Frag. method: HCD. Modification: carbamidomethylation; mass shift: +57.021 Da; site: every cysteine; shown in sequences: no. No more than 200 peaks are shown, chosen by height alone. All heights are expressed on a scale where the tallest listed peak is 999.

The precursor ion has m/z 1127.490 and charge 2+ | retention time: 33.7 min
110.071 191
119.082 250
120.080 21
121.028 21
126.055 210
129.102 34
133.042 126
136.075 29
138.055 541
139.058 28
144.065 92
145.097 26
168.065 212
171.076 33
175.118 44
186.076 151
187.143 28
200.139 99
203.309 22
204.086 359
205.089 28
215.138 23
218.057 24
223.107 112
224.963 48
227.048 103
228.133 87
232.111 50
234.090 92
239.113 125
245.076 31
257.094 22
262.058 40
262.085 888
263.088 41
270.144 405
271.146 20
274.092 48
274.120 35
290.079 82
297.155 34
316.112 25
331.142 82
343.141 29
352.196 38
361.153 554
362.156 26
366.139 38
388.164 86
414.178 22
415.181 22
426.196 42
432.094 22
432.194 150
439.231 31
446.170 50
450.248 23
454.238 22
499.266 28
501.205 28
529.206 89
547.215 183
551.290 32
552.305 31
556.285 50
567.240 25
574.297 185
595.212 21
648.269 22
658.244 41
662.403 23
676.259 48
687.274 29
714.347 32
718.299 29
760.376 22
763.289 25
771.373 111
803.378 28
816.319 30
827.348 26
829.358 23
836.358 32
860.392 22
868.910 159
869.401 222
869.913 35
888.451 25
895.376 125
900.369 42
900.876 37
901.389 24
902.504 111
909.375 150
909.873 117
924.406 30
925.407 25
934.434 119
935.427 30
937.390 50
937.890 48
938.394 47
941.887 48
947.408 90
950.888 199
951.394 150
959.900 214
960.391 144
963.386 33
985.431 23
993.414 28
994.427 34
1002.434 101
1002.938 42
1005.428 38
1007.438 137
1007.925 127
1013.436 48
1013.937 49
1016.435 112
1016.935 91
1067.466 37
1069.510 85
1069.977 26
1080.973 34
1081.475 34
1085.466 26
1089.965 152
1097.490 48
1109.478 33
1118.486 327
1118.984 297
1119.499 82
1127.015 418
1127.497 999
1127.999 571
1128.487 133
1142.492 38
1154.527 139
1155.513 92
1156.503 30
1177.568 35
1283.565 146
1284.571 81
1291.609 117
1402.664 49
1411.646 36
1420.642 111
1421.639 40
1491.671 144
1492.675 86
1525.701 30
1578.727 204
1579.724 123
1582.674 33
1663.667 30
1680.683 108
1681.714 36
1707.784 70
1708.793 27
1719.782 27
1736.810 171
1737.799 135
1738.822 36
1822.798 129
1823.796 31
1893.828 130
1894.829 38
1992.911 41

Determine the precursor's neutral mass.
2252.965 Da, the result of (m/z minus 1.00728) times 2.

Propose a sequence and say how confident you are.
#1 TCVADESAENCDKSLHTLFG: near certain, 99%

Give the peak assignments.
H immonium 110.071, F immonium 120.080, C(cam) immonium 133.042, int TL-CO 187.143, int TL 215.138, y2+ 223.107, a2+ 234.090, int HT 239.113, int DE 245.076, b2+ 262.085, b2+ iso1 263.088, int ADE 316.112, int CVA 331.142, b3-H2O+ 343.141, int LHT 352.196, b3+ 361.153, b3+ iso1 362.156, b4-H2O+ 414.178, int VADE 415.181, b4+ 432.194, int SLHT 439.231, int CVAD 446.170, int HTLF 499.266, b5-H2O+ 529.206, b5+ 547.215, y5-H2O+ 556.285, y5+ 574.297, a6+ 648.269, b6-H2O+ 658.244, b6+ 676.259, b7+ 763.289, b8-H2O+ 816.319, b16-H2O++ 900.369, b16-H2O++ iso1 900.876, y8+ 902.504, b16++ 909.375, b16++ iso1 909.873, y17++ 947.408, b17-H2O++ 950.888, b17-H2O++ iso1 951.394, b17++ 959.900, b9+ 963.386, b18-H2O++ 1007.438, b18-NH3++ 1007.925, b18++ 1016.435, b18++ iso1 1016.935, b19-H2O++ 1080.973, b19-H2O++ iso1 1081.475, b19++ 1089.965, precursor-H2O++ 1118.486, precursor-H2O++ iso1 1118.984, precursor++ 1127.497, precursor++ iso1 1127.999, y10+ 1177.568, y11+ 1291.609, y12-H2O+ 1402.664, y12+ 1420.642, y12+ iso1 1421.639, y13+ 1491.671, y13+ iso1 1492.675, y14+ 1578.727, y14+ iso1 1579.724, b15-NH3+ 1663.667, b15+ 1680.683, y15+ 1707.784, y15+ iso1 1708.793, y16+ 1822.798, y16+ iso1 1823.796, y17+ 1893.828, y17+ iso1 1894.829, y18+ 1992.911

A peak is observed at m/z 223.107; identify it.
The identity of the m/z 223.107 peak is y2+: the last 2 residues (FG), charge 1+.